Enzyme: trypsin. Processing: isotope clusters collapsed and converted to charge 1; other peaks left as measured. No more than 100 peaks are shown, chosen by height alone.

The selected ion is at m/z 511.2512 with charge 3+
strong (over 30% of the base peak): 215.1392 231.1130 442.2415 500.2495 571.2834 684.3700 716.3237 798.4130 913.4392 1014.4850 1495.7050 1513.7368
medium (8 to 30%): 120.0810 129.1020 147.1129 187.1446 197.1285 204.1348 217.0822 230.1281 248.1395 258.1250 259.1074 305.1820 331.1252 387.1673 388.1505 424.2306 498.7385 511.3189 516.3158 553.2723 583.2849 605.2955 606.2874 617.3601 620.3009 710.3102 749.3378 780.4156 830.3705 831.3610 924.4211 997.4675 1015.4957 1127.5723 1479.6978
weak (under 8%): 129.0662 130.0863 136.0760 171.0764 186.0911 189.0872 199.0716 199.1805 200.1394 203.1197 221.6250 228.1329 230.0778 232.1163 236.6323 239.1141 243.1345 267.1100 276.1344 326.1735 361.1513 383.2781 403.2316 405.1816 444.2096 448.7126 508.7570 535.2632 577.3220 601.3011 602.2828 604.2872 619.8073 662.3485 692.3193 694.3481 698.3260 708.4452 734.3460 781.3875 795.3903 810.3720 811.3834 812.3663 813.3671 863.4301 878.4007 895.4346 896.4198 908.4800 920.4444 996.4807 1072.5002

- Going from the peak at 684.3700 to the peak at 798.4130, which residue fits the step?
  The match is asparagine (N): gap 114.0430, residue mass 114.0429.

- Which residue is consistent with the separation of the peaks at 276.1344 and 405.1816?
  Difference 129.0472, in line with glutamate (E) (residue mass 129.0426).

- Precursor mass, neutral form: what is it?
  Using (m/z − 1.00728) × 3, the mass is 1530.732 Da.

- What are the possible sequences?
  QFEITN[Deamidated]NLEHTGK (prob. 0.98)

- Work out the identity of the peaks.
  120.0810 imm. F; 129.1020 y1-H2O; 130.0863 y1-NH3; 147.1129 y1; 187.1446 internal IT-CO; 189.0872 internal TN[Deamidated]-CO; 197.1285 internal IT-H2O; 199.0716 internal TN[Deamidated]-H2O; 200.1394 internal NL-CO; 204.1348 y2; 215.1392 internal IT; 217.0822 internal TN[Deamidated]; 221.6250 y4++; 228.1329 internal NL; 230.0778 internal N[Deamidated]N; 239.1141 internal HT; 243.1345 internal EI; 248.1395 a2; 258.1250 b2-H2O; 259.1074 b2-NH3; 267.1100 internal EH; 276.1344 b2; 305.1820 y3; 331.1252 internal TN[Deamidated]N; 387.1673 b3-H2O; 388.1505 b3-NH3; 405.1816 b3; 424.2306 y4-H2O; 442.2415 y4; 444.2096 internal ITN[Deamidated]N; 448.7126 y8-NH3++; 498.7385 y9-H2O++; 500.2495 b4-H2O; 553.2723 y5-H2O; 571.2834 y5; 601.3011 b5-H2O; 602.2828 b5-NH3; 619.8073 y11-H2O++; 620.3009 y11-NH3++; 684.3700 y6; 716.3237 b6-H2O; 781.3875 y7-NH3; 798.4130 y7; 830.3705 b7-H2O; 831.3610 b7-NH3; 895.4346 y8-H2O; 896.4198 y8-NH3; 913.4392 y8; 996.4807 y9-H2O; 997.4675 y9-NH3; 1014.4850 y9; 1015.4957 y9 isotope; 1072.5002 b9-H2O; 1127.5723 y10

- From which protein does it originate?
  Nucleobindin-2 isoform X1 (LOC113493950, A0A7E5VHL9, Trichoplusia ni), residues 111 to 123.